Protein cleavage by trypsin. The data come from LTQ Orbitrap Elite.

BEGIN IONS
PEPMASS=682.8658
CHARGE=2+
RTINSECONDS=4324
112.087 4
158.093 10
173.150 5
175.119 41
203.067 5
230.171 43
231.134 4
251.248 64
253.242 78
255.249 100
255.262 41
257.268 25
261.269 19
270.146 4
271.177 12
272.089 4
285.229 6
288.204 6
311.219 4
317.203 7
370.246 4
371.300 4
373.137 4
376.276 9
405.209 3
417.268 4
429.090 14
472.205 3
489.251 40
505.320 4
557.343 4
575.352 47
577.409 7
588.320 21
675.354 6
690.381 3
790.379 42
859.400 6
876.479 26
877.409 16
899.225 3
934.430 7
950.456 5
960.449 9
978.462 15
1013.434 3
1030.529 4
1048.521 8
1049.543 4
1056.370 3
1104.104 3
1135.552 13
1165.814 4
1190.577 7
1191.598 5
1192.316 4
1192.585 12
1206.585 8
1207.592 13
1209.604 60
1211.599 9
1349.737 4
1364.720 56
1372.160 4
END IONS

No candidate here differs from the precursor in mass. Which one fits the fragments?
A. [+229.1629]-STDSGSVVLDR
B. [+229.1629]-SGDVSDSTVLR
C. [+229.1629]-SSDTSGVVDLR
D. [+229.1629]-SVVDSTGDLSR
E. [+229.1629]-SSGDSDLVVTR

Best fit: B
How many b and y ions does each candidate match? 3 for A, 13 for B, 4 for C, 3 for D and 3 for E.

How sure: near certain
Assigned peaks: 112.087: imm R-17, 158.093: y1-17, 175.119: y1, 230.171: whole tag, 271.177: y2-17, 288.204: y2, 317.203: b1, 370.246: y3-17, 489.251: b3, 557.343: y5-18, 575.352: y5, 588.320: b4, 675.354: b5, 690.381: y6, 790.379: b6, 859.400: b7-18, 876.479: y8, 877.409: b7, 960.449: b8-18, 978.462: b8, 1048.521: y10, 1364.720: precursor